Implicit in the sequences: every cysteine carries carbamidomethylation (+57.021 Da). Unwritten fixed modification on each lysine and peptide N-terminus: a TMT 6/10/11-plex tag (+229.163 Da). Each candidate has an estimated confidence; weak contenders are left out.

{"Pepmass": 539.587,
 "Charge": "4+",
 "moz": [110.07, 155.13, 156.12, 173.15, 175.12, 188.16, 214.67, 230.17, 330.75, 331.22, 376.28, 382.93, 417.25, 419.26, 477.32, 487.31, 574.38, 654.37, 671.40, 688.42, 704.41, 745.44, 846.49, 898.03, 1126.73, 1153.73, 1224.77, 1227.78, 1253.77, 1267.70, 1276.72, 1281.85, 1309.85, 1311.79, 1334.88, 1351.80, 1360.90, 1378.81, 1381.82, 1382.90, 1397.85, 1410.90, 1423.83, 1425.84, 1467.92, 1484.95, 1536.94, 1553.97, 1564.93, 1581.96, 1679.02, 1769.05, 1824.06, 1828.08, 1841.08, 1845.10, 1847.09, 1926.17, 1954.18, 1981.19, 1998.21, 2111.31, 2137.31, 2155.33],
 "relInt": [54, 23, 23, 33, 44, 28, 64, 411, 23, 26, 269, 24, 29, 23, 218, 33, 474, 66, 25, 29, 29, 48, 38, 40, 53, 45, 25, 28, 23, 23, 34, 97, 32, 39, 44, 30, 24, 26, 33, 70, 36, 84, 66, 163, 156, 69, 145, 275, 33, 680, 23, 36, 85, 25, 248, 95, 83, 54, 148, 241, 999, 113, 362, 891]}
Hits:
1) TKTKYTGNPTK, probability 99%
Modified residues: only the fixed ones | Chemical formula: C86[13C]16H171N19[15N]4O26 | Protein: Prenylcysteine oxidase 1 (PCYOX1, Q9UHG3) | Residues: 281-291 | Observed mass: 2154.319 Da
Peaks accounted for: tag ion = 230.17, b1 = 331.22, y1 = 376.28, b4^3 = 382.93, y2 = 477.32, y3 = 574.38, y4-17 = 671.40, y4 = 688.42, y5 = 745.44, y6 = 846.49, a5 = 1281.85, b5 = 1309.85, a6 = 1382.90, b6 = 1410.90, b7 = 1467.92, a8 = 1553.97, b8-17 = 1564.93, b8 = 1581.96, b9 = 1679.02, p = 2155.33

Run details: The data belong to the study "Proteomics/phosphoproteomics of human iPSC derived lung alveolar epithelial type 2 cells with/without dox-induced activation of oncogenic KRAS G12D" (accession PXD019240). Organism: Homo sapiens. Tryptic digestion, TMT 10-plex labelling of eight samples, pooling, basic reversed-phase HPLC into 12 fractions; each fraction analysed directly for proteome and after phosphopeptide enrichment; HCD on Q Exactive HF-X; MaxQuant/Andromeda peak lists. Recorded for this sample: strain: iPSC line with NKX2-1 GFP and SFTPC tdTomato reporters; material: iPSC-derived alveolar epithelial type 2 cells; genotype: doxycycline-inducible KRAS G12D in AAVS1; extract: whole proteome; tmt mix: doxycycline vs vehicle. Cleavage enzyme: trypsin. Mass spectrometer: Q Exactive HF-X. Multiply charged fragments may be listed at their singly charged m/z, since the data were charge-deconvoluted.